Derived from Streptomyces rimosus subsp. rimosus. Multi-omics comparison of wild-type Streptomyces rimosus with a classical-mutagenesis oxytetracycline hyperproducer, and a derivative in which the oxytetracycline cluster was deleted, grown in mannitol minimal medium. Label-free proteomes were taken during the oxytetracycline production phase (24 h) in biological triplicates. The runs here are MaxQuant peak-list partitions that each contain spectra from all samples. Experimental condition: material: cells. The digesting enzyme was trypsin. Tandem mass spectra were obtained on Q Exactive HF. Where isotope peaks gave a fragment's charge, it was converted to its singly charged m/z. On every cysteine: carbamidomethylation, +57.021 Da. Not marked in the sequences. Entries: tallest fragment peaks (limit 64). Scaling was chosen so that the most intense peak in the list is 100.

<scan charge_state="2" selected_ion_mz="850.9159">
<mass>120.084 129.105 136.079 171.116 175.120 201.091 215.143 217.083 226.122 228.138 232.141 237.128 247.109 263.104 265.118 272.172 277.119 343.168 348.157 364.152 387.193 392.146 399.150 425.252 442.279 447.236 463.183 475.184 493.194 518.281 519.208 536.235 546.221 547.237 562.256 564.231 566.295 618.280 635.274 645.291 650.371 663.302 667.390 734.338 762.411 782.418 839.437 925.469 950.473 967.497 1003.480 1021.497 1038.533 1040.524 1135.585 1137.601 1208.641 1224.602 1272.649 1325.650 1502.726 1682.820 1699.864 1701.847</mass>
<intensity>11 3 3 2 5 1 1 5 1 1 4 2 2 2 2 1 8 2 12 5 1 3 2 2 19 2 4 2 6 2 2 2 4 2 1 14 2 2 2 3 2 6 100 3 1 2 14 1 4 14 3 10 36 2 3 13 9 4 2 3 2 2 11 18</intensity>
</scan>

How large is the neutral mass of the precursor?
Using (m/z − 1.00728) × 2, the mass is 1699.817 Da.

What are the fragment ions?
175.12 y1+ +R, 232.14 y2+ +G, 442.28 y4+ +PL, 667.39 y7+ +PGA, 782.42 y8+ +D, 839.44 y9+ +G, 967.50 y10+ +Q, 1038.53 y11+ +A, 1137.60 y12+ +V, 1208.64 y13+ +A, 217.08 b2+ +TD, 364.15 b3+ +F, 493.19 b4+ +E, 564.23 b5+ +A, 663.30 b6+ +V, 734.34 b7+ +A, 425.25 y4-NH3+, 950.47 y10-NH3+, 475.18 b4-H2O+, 546.22 b5-H2O+, 645.29 b6-H2O+, 536.24 a5+, 263.10 int. DF, 277.12 int. FE, 348.16 int. FEA, 392.15 int. DFE, 463.18 int. DFEA

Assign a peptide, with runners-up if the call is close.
{"TDFEAVAQGDPGAPLGR": "near certain, 99%"}

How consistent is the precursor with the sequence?
Theoretical m/z 850.9156; mass error +0.4 ppm.

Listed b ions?
b2, b3, b4, b5, b6 and b7.

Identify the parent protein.
Alkaline phosphatase D (phoD2, A0ABY3ZCH2), residues 390 to 406.